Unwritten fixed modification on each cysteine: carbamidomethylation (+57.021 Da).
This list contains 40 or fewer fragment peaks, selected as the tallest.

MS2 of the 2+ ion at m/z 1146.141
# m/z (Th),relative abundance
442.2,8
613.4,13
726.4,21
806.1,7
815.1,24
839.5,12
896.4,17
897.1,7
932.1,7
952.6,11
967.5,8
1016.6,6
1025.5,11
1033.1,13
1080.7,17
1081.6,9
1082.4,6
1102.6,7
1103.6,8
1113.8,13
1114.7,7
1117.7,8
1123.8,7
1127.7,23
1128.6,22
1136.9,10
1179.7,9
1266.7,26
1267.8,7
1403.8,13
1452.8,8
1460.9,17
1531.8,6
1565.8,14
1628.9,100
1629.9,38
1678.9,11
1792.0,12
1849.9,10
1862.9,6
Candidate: IIMAAYPAGHSVQLILGNPGLR (confidence 99%)
Modifications: none
Calculated monoisotopic mass: 2290.2620 Da
Intensity explained: 80%
Bonds covered: 16 of 21
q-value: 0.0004
Measured neutral mass: 2290.267 Da
Fragment matches:
1628.9 → y16
1629.9 → y16 13C
1266.7 → y12
815.1 → y16²⁺
726.4 → y7
896.4 → y17²⁺
1460.9 → y14
1080.7 → y10
1565.8 → b15
613.4 → y6
1403.8 → y13
1033.1 → y20²⁺
1792.0 → y17
839.5 → y8
952.6 → y9
1678.9 → b16
1025.5 → b10
1136.9 → prec-H2O²⁺
1849.9 → b18
1179.7 → y11
1081.6 → y10 13C
1452.8 → b14
442.2 → y4
967.5 → y19²⁺
806.1 → y16-H2O²⁺
1267.8 → y12 13C
932.1 → y18²⁺
1862.9 → y18
1531.8 → y15

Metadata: Experimental condition: run type: standard; material: synthetic tryptic peptide pool. Acquired on Orbitrap Fusion ETD with CID. Low-resolution MS/MS; allow 0.5 m/z on fragment masses. Origin: chemical peptide synthesis.